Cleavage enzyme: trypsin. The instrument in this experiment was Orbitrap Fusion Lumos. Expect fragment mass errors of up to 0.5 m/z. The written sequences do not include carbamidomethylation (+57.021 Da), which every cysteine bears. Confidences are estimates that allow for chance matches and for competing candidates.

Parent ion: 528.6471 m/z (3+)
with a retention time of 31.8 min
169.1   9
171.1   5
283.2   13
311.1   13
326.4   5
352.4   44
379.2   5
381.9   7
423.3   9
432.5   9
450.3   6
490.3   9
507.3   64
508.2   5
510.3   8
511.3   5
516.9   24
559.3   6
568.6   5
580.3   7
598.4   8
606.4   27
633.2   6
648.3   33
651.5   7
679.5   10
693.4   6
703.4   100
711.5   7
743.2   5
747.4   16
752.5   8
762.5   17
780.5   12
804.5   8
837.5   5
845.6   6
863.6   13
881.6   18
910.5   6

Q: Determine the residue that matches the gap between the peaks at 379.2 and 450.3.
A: The gap amounts to 71.1; the matching residue is alanine (A) at residue mass 71.0.

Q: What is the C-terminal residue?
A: R, that is, arginine.

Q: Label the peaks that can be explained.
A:
| m/z | ion |
|---|---|
| 379.2 | y3 |
| 450.3 | y4 |
| 507.3 | y5 |
| 606.4 | y6 |
| 703.4 | y7 |
| 352.4 | y7^2+ |
| 804.5 | y8 |
| 743.2 | y15^2+ |
| 171.1 | b2 |
| 679.5 | b7 |
| 780.5 | b8 |
| 881.6 | b9 |
| 762.5 | b8-18 |
| 381.9 | b8-18^2+ |
| 863.6 | b9-18 |
| 432.5 | b9-18^2+ |
| 508.2 | y5 13C |

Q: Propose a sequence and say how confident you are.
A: VAIKGPLTTPVGAGFR (99%)

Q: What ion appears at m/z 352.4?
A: m/z 352.4 is y7^2+: the last 7 residues (PVGAGFR), charge 2+.

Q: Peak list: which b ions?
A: b2, b7, b8 and b9.